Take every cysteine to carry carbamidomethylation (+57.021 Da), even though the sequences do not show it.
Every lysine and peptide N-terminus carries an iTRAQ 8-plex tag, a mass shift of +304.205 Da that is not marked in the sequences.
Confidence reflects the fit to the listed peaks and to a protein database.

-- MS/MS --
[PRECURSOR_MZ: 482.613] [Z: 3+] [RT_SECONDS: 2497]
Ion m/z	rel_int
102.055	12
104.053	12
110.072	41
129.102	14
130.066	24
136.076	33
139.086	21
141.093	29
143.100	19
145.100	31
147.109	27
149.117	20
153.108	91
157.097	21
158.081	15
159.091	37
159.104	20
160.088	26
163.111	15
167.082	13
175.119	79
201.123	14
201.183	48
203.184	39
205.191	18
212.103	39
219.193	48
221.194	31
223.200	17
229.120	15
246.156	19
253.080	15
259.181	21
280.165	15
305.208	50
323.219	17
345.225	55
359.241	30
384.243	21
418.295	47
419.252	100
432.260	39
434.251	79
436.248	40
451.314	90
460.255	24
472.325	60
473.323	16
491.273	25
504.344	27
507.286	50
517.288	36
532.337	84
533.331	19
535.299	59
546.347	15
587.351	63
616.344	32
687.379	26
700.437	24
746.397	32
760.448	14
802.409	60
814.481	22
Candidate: ETPNIDLLAR
Match confidence: very high, 99%
Not ruled out: none
PTMs: only the fixed ones
Elemental formula: C56[13C]7H108N17[15N]O20
Monoisotopic mass: 1444.8192 Da
Intensity explained: 23%
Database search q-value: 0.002
Taxon: Penaeus vannamei
Neutral mass: 1444.817 Da
Order not fixed by the main ion series: none
Fragment matches: 175.119: y1; 246.156: y2; 359.241: y3; 472.325: y4; 587.351: y5; 700.437: y6; 814.481: y7; 434.251: b1; 535.299: b2; 746.397: b4; 517.288: b2-H2O; 102.055: imm(E)

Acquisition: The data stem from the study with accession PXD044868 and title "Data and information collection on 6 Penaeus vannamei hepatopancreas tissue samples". Sample from Penaeus vannamei. Experimental condition: material: hepatopancreas; treatment: white spot syndrome virus infection; time: 12 h post infection. Proteins were proteolysed with trypsin. What were the spectra measured on? Q Exactive HF.